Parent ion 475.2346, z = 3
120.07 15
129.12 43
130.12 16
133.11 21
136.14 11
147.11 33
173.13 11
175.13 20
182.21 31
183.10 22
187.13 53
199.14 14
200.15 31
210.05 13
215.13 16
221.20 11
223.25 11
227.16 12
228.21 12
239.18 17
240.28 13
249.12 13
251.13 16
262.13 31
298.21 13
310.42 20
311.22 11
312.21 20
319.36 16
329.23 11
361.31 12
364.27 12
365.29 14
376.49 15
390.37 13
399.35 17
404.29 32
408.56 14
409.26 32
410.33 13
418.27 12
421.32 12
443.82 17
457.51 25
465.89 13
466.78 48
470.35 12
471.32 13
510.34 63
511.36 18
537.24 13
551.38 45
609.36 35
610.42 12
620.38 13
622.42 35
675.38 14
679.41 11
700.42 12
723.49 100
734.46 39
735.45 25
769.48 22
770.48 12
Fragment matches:
* 120.07 = Imm-F
* 129.12 = y1-H2O or b2 2+
* 147.11 = y1
* 239.18 = b2-H2O
* 262.13 = y2
* 409.26 = y3
* 410.33 = y3 iso1
* 471.32 = y8 2+
* 510.34 = y4
* 511.36 = y4 iso1
* 609.36 = y5
* 610.42 = y5 iso1
* 769.48 = y6
* 770.48 = y6 iso1
Best hit: QKPEATC[Carbamidomethyl]VTFDK
Estimated probability: 0.99
Calculated mass: 1422.6813 Da | Error: +0.5 ppm | Matched intensity: 26% | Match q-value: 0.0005 | Protein match: Pre-mRNA-processing factor 19 (TGME49_320210, A0A125YIX7)

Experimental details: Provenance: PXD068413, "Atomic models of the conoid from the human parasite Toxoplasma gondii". The sample derives from Toxoplasma gondii. Proteins were subjected to digestion with trypsin. Instrument for these spectra: Orbitrap Eclipse. MS2 resolution: low (0.5 m/z tolerance).